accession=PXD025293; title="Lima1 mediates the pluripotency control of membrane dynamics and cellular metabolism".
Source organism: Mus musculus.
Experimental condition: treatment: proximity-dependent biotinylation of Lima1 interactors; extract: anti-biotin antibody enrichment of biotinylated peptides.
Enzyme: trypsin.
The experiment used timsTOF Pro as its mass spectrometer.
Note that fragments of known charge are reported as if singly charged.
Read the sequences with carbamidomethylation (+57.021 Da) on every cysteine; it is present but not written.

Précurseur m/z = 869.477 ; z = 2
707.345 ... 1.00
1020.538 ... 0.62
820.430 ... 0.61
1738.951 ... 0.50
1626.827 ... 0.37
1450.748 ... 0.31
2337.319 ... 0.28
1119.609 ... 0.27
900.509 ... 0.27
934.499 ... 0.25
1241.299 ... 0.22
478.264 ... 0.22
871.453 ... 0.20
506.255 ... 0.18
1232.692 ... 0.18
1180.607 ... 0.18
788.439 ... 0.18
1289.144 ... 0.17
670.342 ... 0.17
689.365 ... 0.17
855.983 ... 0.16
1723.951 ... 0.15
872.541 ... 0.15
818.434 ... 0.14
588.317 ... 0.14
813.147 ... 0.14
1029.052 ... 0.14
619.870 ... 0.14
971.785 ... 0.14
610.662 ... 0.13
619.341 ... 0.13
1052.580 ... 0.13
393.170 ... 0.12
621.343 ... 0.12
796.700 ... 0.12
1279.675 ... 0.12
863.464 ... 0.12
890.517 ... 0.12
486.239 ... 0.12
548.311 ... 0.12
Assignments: 393.17 [b4+], 478.26 [a5+], 506.26 [b5+], 619.34 [b6+], 707.35 [y6+], 820.43 [y7+], 900.51 [b9-H2O+], 1020.54 [y9+], 1119.61 [y10+], 1232.69 [y11+]
Candidates, best first:
#1 SAAYLLVSLIPSNSFR (probable, 90%)
Chemical formula: C80H128N20O23; Calculated monoisotopic mass: 1736.9461 Da; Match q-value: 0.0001; Order not fixed by the main ion series: S1-Y4, S8-L9, P11-R16